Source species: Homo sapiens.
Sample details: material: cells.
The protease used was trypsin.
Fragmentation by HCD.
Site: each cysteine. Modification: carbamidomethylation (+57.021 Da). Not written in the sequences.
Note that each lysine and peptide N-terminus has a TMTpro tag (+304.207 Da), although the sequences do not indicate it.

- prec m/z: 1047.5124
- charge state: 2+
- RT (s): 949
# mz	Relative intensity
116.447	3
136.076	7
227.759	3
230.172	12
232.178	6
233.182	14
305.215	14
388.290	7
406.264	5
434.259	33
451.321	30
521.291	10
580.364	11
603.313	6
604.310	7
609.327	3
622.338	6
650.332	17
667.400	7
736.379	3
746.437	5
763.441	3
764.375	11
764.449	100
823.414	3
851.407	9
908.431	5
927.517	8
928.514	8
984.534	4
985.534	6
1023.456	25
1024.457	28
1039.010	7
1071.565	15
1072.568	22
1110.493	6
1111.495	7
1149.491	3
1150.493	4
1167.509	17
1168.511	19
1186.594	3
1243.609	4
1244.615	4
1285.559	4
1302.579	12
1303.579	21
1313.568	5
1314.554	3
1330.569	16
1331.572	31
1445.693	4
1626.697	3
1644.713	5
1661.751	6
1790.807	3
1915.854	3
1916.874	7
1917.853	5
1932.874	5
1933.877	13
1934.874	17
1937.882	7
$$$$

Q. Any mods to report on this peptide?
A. No.

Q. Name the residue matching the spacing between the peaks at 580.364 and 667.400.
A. Delta = 87.036; match: serine (S) (residue mass 87.032).

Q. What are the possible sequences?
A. ESENSGDSGYPSEK, confident

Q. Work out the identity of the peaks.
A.
| m/z | ion |
|---|---|
| 136.076 | immonium Y |
| 305.215 | intact tag |
| 406.264 | a1 |
| 434.259 | b1 |
| 451.321 | y1 |
| 521.291 | b2 |
| 580.364 | y2 |
| 622.338 | a3 |
| 650.332 | b3 |
| 667.400 | y3 |
| 736.379 | a4 |
| 746.437 | y4-18 |
| 764.375 | b4 |
| 764.449 | y4 |
| 823.414 | a5 |
| 851.407 | b5 |
| 908.431 | b6 |
| 927.517 | y5 |
| 928.514 | y5 isotope |
| 984.534 | y6 |
| 1023.456 | b7 |
| 1024.457 | b7 isotope |
| 1039.010 | precursor-17^2 |
| 1071.565 | y7 |
| 1110.493 | b8 |
| 1111.495 | b8 isotope |
| 1149.491 | b9-18 |
| 1150.493 | b9-17 |
| 1167.509 | b9 |
| 1168.511 | b9 isotope |
| 1186.594 | y8 |
| 1243.609 | y9 |
| 1244.615 | y9 isotope |
| 1302.579 | a10 |
| 1330.569 | b10 |